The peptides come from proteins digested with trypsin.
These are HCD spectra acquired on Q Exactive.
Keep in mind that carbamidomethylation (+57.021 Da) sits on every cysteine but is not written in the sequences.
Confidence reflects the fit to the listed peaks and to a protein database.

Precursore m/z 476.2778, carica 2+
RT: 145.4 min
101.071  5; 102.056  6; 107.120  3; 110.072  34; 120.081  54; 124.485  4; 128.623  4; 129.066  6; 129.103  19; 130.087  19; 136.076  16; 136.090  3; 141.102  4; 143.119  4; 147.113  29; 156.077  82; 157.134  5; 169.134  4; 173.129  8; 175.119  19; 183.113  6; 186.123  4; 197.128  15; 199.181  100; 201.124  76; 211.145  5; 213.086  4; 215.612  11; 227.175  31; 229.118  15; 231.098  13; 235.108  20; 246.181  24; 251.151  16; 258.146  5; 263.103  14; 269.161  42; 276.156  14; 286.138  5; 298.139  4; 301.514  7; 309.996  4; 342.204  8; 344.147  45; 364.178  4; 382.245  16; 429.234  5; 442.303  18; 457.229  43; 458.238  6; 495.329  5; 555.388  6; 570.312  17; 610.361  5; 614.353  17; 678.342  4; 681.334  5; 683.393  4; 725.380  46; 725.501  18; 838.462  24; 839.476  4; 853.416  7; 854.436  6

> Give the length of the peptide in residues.
Number of residues: 8.

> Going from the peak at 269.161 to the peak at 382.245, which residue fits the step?
The peaks are 113.084 apart, matching leucine or isoleucine (L/I) with residue mass 113.084.

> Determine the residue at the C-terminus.
Histidine (H).

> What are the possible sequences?
ILDDLLLH (99%)

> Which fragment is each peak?
| m/z | ion |
|---|---|
| 110.07 | Imm-H |
| 156.08 | y1+ |
| 199.18 | a2+ |
| 201.12 | int(LD-CO) |
| 227.18 | b2+ |
| 229.12 | int(LD) |
| 251.15 | y2-H2O+ |
| 269.16 | y2+ |
| 342.20 | b3+ |
| 344.15 | int(LDD) |
| 382.25 | y3+ |
| 429.23 | a4+ |
| 457.23 | b4+ |
| 495.33 | y4+ |
| 570.31 | b5+ |
| 610.36 | y5+ |
| 683.39 | b6+ |
| 725.38 | y6+ |
| 838.46 | y7+ |

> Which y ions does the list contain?
y1, y2, y3, y4, y5, y6 and y7.

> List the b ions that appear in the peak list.
b2, b3, b4, b5 and b6.

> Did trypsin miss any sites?
None were missed.